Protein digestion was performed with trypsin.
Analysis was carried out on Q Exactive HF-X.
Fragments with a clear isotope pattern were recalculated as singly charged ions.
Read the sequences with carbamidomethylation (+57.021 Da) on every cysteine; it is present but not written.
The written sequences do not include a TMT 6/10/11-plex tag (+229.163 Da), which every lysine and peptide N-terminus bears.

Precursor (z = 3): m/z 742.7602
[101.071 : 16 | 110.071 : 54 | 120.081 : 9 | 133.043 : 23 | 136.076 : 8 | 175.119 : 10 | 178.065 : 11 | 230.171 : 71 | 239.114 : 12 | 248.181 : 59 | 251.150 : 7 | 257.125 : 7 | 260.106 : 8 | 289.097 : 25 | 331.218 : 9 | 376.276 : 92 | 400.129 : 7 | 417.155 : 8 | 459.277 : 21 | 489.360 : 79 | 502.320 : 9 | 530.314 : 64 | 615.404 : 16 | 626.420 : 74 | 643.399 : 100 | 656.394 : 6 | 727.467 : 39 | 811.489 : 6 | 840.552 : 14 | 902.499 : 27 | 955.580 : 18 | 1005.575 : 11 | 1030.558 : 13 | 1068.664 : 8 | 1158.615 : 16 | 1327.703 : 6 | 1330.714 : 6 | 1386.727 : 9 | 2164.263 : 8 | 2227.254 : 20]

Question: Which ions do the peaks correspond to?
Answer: 376.28 (y1 +K), 489.36 (y2 +L), 626.42 (y3 +H), 727.47 (y4 +T), 840.55 (y5 +L), 955.58 (y6 +D), 1068.66 (y7 +L), 331.22 (b1 +T), 459.28 (b2 +Q), 530.31 (b3 +A), 643.40 (b4 +I), 902.50 (b6 +VC), 1030.56 (b7 +Q), 1158.62 (b8 +Q), 1386.73 (b10 +LD), 502.32 (a3), 615.40 (a4), 239.11 (int TH), 251.15 (int HL), 257.13 (int QQ), 260.11 (int VC), 289.10 (int CQ), 417.16 (int CQQ), 101.07 (imm(Q)), 110.07 (imm(H)), 133.04 (imm(C(cam))), 230.17 (tag ion)

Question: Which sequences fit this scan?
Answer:
1. TQAIVCQQLDLTHLK (confidence 99%)

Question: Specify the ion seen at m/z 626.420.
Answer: The annotation at m/z 626.420 is y3, which stands for the last 3 residues (HLK), charge 1+.

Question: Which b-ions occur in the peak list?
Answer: b1, b2, b3, b4, b6, b7, b8 and b10.

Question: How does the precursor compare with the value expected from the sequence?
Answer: Calculated m/z: 742.7609; error: -0.9 ppm.